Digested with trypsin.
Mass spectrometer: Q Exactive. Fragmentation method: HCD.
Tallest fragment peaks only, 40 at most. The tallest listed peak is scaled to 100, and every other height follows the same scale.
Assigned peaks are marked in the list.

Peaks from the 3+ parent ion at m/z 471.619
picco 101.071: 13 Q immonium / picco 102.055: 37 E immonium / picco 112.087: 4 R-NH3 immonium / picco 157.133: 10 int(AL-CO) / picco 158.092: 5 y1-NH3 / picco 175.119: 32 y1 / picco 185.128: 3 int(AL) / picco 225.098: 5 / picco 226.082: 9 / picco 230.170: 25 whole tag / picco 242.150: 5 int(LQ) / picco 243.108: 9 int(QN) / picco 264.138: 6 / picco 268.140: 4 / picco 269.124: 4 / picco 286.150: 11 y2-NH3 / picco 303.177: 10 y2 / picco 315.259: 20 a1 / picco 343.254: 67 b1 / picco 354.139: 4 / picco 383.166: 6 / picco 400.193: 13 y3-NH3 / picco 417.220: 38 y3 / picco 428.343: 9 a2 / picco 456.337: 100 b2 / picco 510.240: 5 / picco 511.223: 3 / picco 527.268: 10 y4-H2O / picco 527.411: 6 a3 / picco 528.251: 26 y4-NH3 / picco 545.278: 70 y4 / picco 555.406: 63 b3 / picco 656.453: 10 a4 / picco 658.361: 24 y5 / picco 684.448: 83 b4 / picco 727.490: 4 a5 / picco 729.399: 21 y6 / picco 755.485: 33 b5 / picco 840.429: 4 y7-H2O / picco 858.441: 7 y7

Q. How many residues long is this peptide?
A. The peptide is 10 residues long.

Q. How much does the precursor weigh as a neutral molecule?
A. Multiplying (m/z − 1.00728) by 3 gives a neutral mass of 1411.835 Da.

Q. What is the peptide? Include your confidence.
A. {"(tmt)-IIVEALQNQR": "secure"}